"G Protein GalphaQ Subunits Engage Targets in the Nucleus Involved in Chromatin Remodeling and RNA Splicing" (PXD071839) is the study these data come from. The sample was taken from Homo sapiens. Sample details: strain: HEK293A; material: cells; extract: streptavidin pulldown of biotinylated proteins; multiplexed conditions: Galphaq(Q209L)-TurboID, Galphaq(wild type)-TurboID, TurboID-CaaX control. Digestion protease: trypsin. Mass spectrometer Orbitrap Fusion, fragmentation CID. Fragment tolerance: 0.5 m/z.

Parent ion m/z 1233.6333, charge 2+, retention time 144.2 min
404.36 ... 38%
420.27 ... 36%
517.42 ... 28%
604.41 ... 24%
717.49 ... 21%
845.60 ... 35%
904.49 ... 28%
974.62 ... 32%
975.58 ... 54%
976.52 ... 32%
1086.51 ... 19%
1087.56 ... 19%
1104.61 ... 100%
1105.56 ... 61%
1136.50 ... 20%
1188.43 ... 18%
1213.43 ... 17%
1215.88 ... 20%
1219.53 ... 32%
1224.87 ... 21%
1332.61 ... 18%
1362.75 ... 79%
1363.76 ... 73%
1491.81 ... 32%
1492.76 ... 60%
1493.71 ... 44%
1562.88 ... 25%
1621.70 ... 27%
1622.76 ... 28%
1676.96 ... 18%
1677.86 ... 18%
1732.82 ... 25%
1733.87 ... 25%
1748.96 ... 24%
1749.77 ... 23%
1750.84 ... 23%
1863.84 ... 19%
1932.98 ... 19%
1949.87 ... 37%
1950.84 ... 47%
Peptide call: (tmtpro)-VISLQEC(cam)LDEANAALDSASR, 0.99
Modifications: a TMTpro tag on the N-terminus and carbamidomethylation on C7
Monoisotopic mass: 2465.2393 Da
Bond coverage: 13 of 19
Protein match: Thyroid receptor-interacting protein 11 (TRIP11, Q15643)
Measured neutral mass: 2465.252 Da
Residues the ladder does not order: A13-D16, S17-R20
Assignments:
404.36 ... 38% "b1"
420.27 ... 36% "y4"
517.42 ... 28% "b2"
604.41 ... 24% "b3"
717.49 ... 21% "b4"
845.60 ... 35% "b5"
904.49 ... 28% "y9"
974.62 ... 32% "b6"
975.58 ... 54% "y10"
976.52 ... 32% "y10+i"
1086.51 ... 19% "y11-H2O"
1087.56 ... 19% "none"
1104.61 ... 100% "y11"
1105.56 ... 61% "y11+i"
1136.50 ... 20% "none"
1188.43 ... 18% "none"
1213.43 ... 17% "none"
1215.88 ... 20% "none"
1219.53 ... 32% "y12"
1224.87 ... 21% "parent-H2O(2+)"
1332.61 ... 18% "y13"
1362.75 ... 79% "b9"
1363.76 ... 73% "b9+i"
1491.81 ... 32% "b10"
1492.76 ... 60% "y14"
1493.71 ... 44% "y14+i"
1562.88 ... 25% "b11"
1621.70 ... 27% "y15"
1622.76 ... 28% "y15+i"
1676.96 ... 18% "b12"
1677.86 ... 18% "b12+i"
1732.82 ... 25% "y16-NH3"
1733.87 ... 25% "y16-NH3+i"
1748.96 ... 24% "none"
1749.77 ... 23% "y16"
1750.84 ... 23% "y16+i"
1863.84 ... 19% "none"
1932.98 ... 19% "y18-NH3"
1949.87 ... 37% "y18"
1950.84 ... 47% "y18+i"